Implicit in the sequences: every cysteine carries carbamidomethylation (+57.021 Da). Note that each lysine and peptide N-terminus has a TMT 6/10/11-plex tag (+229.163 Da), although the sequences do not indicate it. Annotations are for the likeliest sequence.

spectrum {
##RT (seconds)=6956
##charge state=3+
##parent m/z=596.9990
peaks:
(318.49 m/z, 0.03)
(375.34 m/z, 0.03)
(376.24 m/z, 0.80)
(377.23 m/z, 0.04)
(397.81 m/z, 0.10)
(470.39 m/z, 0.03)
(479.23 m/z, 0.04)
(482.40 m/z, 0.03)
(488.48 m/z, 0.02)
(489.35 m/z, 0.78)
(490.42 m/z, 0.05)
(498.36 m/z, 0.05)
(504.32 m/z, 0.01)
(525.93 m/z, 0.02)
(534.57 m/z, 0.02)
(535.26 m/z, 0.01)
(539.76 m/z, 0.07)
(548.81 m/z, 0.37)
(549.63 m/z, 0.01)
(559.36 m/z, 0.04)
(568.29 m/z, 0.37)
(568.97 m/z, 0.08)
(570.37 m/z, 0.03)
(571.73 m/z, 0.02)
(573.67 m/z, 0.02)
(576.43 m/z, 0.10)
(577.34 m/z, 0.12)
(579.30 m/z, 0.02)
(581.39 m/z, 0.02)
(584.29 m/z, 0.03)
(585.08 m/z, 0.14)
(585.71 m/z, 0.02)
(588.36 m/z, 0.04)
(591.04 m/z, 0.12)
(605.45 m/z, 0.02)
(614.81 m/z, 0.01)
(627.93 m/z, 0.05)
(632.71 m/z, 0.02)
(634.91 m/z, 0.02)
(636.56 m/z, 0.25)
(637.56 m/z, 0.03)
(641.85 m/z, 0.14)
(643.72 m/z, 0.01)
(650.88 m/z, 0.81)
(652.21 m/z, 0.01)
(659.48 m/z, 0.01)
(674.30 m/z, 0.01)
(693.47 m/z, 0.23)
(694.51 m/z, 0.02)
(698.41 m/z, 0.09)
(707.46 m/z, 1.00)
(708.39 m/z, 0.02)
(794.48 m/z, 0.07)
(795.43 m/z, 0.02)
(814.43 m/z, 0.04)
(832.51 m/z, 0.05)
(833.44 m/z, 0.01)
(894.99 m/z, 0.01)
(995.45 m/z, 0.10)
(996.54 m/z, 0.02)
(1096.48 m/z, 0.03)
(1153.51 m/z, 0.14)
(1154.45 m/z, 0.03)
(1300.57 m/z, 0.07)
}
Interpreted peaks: y1 = 376.24 | y1 iso1 = 377.23 | y5++ = 397.81 | y6-H2O++ = 470.39 | y6++ = 479.23 | y2 = 489.35 | y2 iso1 = 490.42 | b7++ = 498.36 | b8-H2O++ = 539.76 | b8++ = 548.81 | b3 = 559.36 | b9-H2O++ = 568.29 | b9++ = 577.34 | prec-H2O+++ = 591.04 | y3 = 636.56 | y3 iso1 = 637.56 | b10-H2O++ = 641.85 | b10++ = 650.88 | b4 = 674.30 | y4 = 693.47 | y4 iso1 = 694.51 | b11-H2O++ = 698.41 | b11++ = 707.46 | y5 = 794.48 | y5 iso1 = 795.43 | b6-H2O = 814.43 | b6 = 832.51 | b6 iso1 = 833.44 | b7 = 995.45 | b7 iso1 = 996.54 | b8 = 1096.48 | b9 = 1153.51 | b9 iso1 = 1154.45 | b10 = 1300.57
Peptide call: LSEDGTYTGFIK (confidence 0.99)
Mods: only the fixed ones | Formula: C76[13C]8H131N15[15N]2O25 | Mass error: +2.3 ppm | Bonds covered: 8 of 11 | Source protein: Ras association domain-containing protein 5 (RASSF5, Q8WWW0) | Position in protein: 230-241 | Taxon: Homo sapiens | Measured neutral mass: 1787.975 Da | Order not fixed by the main ion series: L1-E3, G5-T6

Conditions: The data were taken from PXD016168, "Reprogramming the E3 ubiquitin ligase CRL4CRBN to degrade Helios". The origin of the sample is Homo sapiens. Sample details: run type: fraction series; strain: Jurkat; material: cells; health: T-cell acute lymphoblastic leukemia cell line; time: 4 hours; tmt channels: vehicle (DMSO) x3, ALV1 1 µM, ALV2 1 µM; fraction: 3. For digestion, trypsin was used. Instrument: Orbitrap Fusion Lumos (fragmentation by CID). The fragment scans are low resolution (about ±0.5 m/z).